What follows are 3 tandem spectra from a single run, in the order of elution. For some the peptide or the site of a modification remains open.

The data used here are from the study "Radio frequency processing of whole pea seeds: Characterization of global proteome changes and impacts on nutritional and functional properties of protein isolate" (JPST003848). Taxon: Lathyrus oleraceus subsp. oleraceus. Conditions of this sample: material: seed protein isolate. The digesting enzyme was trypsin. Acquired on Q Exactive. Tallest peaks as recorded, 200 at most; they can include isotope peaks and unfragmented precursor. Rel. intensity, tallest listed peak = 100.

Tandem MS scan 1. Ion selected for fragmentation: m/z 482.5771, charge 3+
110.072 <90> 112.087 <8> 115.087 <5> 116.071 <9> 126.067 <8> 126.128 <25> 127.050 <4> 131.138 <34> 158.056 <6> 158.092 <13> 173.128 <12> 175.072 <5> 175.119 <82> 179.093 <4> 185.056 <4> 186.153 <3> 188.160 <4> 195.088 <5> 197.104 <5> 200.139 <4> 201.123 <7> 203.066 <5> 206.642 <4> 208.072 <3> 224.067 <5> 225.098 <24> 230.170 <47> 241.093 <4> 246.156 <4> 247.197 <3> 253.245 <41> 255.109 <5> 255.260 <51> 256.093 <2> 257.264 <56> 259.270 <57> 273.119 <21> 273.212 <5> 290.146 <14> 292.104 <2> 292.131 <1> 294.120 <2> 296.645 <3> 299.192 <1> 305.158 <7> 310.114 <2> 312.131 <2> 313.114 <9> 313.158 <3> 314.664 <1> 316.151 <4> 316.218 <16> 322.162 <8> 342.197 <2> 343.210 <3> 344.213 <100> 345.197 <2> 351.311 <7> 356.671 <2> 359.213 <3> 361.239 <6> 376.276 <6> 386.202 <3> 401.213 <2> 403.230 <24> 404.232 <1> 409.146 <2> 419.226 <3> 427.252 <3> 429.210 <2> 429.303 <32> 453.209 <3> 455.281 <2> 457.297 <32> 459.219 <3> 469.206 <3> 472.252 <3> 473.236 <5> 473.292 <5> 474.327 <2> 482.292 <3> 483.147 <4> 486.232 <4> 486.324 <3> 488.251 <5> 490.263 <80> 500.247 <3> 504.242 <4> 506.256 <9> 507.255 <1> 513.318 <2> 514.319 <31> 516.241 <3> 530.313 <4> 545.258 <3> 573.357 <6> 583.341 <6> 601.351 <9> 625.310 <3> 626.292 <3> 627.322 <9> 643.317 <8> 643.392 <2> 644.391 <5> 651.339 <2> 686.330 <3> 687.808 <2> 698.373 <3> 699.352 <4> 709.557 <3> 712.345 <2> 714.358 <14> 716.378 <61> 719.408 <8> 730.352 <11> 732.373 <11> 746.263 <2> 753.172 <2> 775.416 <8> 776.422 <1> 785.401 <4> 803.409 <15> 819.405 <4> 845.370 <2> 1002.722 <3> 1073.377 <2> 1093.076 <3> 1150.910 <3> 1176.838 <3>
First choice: (+229.16)-NIGSDSH(+15.99)SLDR
Reliability: moderate
Observed mass: 1444.709 Da
Annotated peaks:
| m/z | ion |
|---|---|
| 344.213 | b(1) |
| 110.072 | imm H |
| 175.119 | y(1) |
| 490.263 | y(4) |
| 716.378 | b(5) |
| 230.170 | cleaved tag |
| 131.138 | reporter ion |
| 457.297 | b(2) |
| 429.303 | a(2) |
| 514.319 | b(3) |
| 126.128 | reporter ion |
| 403.230 | y(3) |
| 273.119 | y(2)-NH3 |
| 316.218 | a(1) |
| 803.409 | b(6) |
| 290.146 | y(2) |
| 158.092 | y(1)-NH3 |
| 173.128 | internal-SL-CO |
| 730.352 | y(6) |
| 601.351 | b(4) |
| 112.087 | imm R-NH3 |
| 322.162 | y(5)(2+) |
| 775.416 | a(6) |
| 643.317 | y(5) |
| 201.123 | internal-SL |
| 583.341 | b(4)-H2O |
| 573.357 | a(4) |
| 473.236 | y(4)-NH3 |
| 203.066 | internal-SD |
| 175.072 | internal-SD-CO |
| 699.352 | b(5)-NH3 |
| 785.401 | b(6)-H2O |
| 185.056 | internal-SD-H2O |
| 241.093 | internal-SH(+15.99) |
| 316.151 | internal-SLD |
| 472.252 | y(4)-H2O |
| 698.373 | b(5)-H2O |
| 313.158 | y(5)-H2O(2+) |
| 469.206 | internal-H(+15.99)SLD |
| 626.292 | y(5)-NH3 |
| 386.202 | y(3)-NH3 |
| 625.310 | y(5)-H2O |
| 486.324 | a(3) |
| 845.370 | y(7) |
| 356.671 | y(6)-H2O(2+) |
| 404.232 | y(3) iso1 |
| 776.422 | a(6) iso1 |

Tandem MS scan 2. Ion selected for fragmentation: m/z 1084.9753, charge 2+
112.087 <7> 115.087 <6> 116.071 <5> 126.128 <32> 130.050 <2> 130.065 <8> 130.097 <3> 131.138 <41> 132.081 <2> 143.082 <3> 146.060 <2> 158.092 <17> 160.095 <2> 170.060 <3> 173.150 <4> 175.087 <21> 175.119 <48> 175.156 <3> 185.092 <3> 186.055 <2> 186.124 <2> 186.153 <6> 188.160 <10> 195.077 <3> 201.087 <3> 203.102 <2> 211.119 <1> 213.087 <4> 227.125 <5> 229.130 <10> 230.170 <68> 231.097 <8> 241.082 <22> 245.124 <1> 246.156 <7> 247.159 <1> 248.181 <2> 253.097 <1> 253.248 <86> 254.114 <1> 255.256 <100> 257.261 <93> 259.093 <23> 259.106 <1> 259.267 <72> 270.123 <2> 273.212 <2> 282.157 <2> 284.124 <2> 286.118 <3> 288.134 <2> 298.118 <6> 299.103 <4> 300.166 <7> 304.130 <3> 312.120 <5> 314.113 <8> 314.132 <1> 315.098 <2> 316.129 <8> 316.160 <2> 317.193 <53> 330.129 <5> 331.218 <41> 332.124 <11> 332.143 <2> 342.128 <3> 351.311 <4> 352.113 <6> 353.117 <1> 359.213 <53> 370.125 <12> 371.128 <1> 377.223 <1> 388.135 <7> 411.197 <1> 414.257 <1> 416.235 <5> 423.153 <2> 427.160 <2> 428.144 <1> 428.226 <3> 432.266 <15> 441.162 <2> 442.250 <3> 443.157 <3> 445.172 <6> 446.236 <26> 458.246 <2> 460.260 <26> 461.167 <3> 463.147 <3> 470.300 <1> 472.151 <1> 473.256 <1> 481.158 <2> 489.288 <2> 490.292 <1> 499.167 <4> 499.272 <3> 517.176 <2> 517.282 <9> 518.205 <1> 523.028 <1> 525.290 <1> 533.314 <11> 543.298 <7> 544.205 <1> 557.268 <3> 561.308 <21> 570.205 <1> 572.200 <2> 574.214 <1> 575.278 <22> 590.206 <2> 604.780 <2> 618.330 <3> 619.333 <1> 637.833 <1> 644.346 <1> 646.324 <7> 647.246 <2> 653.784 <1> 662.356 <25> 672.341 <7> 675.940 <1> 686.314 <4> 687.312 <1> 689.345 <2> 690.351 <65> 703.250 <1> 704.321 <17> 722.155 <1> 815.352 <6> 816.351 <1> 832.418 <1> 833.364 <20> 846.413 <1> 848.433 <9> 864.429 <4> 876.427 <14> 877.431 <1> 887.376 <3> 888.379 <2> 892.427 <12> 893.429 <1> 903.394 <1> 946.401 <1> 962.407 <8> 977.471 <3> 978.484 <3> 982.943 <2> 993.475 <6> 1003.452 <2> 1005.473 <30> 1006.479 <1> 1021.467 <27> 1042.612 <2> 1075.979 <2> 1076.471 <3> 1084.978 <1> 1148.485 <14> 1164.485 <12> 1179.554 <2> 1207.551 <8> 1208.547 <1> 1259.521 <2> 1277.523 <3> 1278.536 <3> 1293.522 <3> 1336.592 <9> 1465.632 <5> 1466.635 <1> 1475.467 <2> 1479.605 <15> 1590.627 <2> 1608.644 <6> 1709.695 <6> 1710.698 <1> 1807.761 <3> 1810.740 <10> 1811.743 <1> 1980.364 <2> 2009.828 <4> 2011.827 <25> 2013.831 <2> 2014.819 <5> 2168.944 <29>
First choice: (+229.16)-ETTEWEW(+15.99)EEEEEAAR
Reliability: weak
Other possibilities: (+229.16)-ETTEW(+15.99)EWEEEEEAAR (very weak)
The doubt is over which residue is modified.
Observed mass: 2167.936 Da
Annotated peaks for the leading candidate:
| m/z | ion |
|---|---|
| 230.170 | cleaved tag |
| 690.351 | b(4) |
| 359.213 | b(1) |
| 317.193 | y(3) |
| 175.119 | y(1) |
| 131.138 | reporter ion |
| 331.218 | a(1) |
| 126.128 | reporter ion |
| 1005.473 | b(6) |
| 2168.944 | precursor |
| 446.236 | y(4) |
| 460.260 | b(2) |
| 662.356 | a(4) |
| 259.093 | internal-EE |
| 241.082 | internal-EE-H2O |
| 575.278 | y(5) |
| 561.308 | b(3) |
| 833.364 | y(7) |
| 158.092 | y(1)-NH3 |
| 704.321 | y(6) |
| 1479.605 | y(11) |
| 432.266 | a(2) |
| 876.427 | b(5) |
| 370.125 | internal-EEE-H2O |
| 1164.485 | y(9) |
| 533.314 | a(3) |
| 332.124 | internal-EW(+15.99) |
| 229.130 | y(2)-NH3 |
| 1810.740 | y(14) |
| 848.433 | a(5) |
| 1336.592 | b(8) |
| 316.129 | internal-EW |
| 1207.551 | b(7) |
| 962.407 | y(8) |
| 314.113 | internal-EW(+15.99)-H2O |
| 231.097 | internal-TE |
| 246.156 | y(2) |
| 543.298 | b(3)-H2O |
| 672.341 | b(4)-H2O |
| 300.166 | y(3)-NH3 |
| 388.135 | internal-EEE |
| 112.087 | imm R-NH3 |
| 115.087 | internal-AA-CO |
| 1709.695 | y(13) |
| 298.118 | internal-EW-H2O |
| 445.172 | internal-EWE |
| 815.352 | y(7)-H2O |
| 1608.644 | y(12) |
| 312.120 | internal-EEA-H2O |
| 1465.632 | b(9) |
| 330.129 | internal-EEA |
| 213.087 | internal-TE-H2O |
| 686.314 | y(6)-H2O |
| 442.250 | b(2)-H2O |
| 428.226 | y(4)-H2O |
| 201.087 | internal-EA |
| 304.130 | internal-EW(+15.99)-CO |
| 1293.522 | y(10) |
| 443.157 | internal-EW(+15.99)E-H2O |
| 143.082 | internal-AA |
| 557.268 | y(5)-H2O |
| 185.092 | internal-TT-H2O |
| 461.167 | internal-EW(+15.99)E |
| 1076.471 | precursor-NH3(2+) |
| 1590.627 | y(12)-H2O |
| 288.134 | internal-EW-CO |
| 517.176 | internal-EEEE |
| 203.102 | internal-TT |
| 1179.554 | a(7) |
| 590.206 | internal-EW(+15.99)EE |
| 647.246 | internal-EWEW(+15.99) |
| 427.160 | internal-EWE-H2O |
| 332.143 | internal-TTE |
| 1075.979 | precursor-H2O(2+) |
| 518.205 | internal-WEW(+15.99) |
| 1208.547 | b(7) iso1 |
| 1811.743 | y(14) iso1 |
| 1710.698 | y(13) iso1 |
| 877.431 | b(5) iso1 |
| 247.159 | y(2) iso1 |
| 1006.479 | b(6) iso1 |
| 816.351 | y(7)-H2O iso1 |
| 371.128 | internal-EEE-H2O iso1 |
| 1466.635 | b(9) iso1 |
| 1084.978 | precursor(2+) |
| 687.312 | y(6)-H2O iso1 |

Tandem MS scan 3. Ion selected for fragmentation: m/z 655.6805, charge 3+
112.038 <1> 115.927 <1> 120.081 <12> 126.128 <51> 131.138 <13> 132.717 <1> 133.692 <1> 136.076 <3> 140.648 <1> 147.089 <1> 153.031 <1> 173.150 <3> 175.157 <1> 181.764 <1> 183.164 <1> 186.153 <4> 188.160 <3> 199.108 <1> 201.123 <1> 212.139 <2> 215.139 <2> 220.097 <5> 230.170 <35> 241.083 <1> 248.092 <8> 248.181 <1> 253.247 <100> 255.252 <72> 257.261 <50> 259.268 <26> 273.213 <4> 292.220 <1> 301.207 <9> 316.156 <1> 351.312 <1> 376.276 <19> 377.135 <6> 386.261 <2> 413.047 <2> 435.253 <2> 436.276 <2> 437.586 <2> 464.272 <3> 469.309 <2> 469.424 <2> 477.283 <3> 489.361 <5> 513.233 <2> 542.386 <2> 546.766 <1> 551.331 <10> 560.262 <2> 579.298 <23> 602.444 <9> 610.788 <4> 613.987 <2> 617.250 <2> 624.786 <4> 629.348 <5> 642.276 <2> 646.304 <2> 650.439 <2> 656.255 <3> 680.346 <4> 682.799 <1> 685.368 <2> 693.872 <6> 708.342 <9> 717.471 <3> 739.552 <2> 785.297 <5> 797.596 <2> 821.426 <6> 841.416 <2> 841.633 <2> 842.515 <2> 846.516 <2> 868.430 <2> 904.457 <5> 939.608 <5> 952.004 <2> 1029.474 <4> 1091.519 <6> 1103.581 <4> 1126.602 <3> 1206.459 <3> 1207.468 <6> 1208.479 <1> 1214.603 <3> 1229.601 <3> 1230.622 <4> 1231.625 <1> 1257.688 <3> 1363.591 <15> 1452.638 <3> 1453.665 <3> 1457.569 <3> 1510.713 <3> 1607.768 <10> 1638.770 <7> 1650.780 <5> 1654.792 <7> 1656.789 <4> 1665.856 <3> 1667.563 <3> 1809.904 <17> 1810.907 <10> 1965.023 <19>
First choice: (+229.16)-AYDELFEEDLLK(+229.16) and a sodium ion in place of a proton (+21.982 Da), position not fixed by the fragments
Reliability: strong
Observed mass: 1964.020 Da
Annotated peaks:
| m/z | ion |
|---|---|
| 126.128 | reporter ion |
| 230.170 | cleaved tag |
| 579.298 | b(3) |
| 376.276 | y(1) |
| 1965.023 | precursor |
| 1363.591 | b(9) |
| 131.138 | reporter ion |
| 120.081 | imm F |
| 708.342 | b(4) |
| 602.444 | y(3) |
| 301.207 | b(1) |
| 693.872 | y(9)(2+) |
| 821.426 | b(5) |
| 489.361 | y(2) |
| 629.348 | y(8)(2+) |
| 680.346 | a(4) |
| 273.213 | a(1) |
| 136.076 | imm Y |
| 717.471 | y(4) |
| 1257.688 | y(8) |
| 464.272 | b(2) |
| 1126.602 | y(7)-H2O |
| 436.276 | a(2) |
| 846.516 | y(5) |